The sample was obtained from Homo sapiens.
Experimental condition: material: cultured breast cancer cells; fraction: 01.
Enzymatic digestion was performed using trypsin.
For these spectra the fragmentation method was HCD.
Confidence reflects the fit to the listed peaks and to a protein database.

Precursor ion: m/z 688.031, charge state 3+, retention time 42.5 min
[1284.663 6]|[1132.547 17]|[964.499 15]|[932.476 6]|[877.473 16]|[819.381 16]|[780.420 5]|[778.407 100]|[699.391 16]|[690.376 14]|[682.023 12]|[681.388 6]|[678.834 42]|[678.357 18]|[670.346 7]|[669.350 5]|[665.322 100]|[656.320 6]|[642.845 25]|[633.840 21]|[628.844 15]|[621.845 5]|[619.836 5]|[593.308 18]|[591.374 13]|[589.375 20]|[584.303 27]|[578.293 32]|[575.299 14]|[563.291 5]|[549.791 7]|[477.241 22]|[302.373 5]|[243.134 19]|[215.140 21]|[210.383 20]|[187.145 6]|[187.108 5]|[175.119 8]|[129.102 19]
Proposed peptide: (ac)-KKTTPTPSTNSVLSTSTNR
Conf.: probable
Mods: acetylation on the N-terminus
Molecular formula: C85H148N26O33
Matched intensity: 61%
Species: Homo sapiens
Neutral mass: 2061.071 Da
Order not fixed by the main ion series: K1-T6, P7-N10, S16-N18
Peak labels:
[1284.663 6] <b_12>|[1132.547 17] <?>|[964.499 15] <y_9>|[932.476 6] <?>|[877.473 16] <y_8>|[819.381 16] <?>|[780.420 5] <?>|[778.407 100] <y_7>|[699.391 16] <b_6>|[690.376 14] <b_13-H2O^2+>|[682.023 12] <precursor-H2O^3+>|[681.388 6] <b_6-H2O>|[678.834 42] <?>|[678.357 18] <?>|[670.346 7] <?>|[669.350 5] <?>|[665.322 100] <y_6>|[656.320 6] <?>|[642.845 25] <b_12^2+>|[633.840 21] <b_12-H2O^2+>|[628.844 15] <?>|[621.845 5] <?>|[619.836 5] <?>|[593.308 18] <b_11^2+>|[591.374 13] <?>|[589.375 20] <?>|[584.303 27] <b_11-H2O^2+>|[578.293 32] <y_5>|[575.299 14] <?>|[563.291 5] <?>|[549.791 7] <b_10^2+>|[477.241 22] <y_4>|[302.373 5] <?>|[243.134 19] <?>|[215.140 21] <?>|[210.383 20] <?>|[187.145 6] <?>|[187.108 5] <int. SV>|[175.119 8] <y_1>|[129.102 19] <?>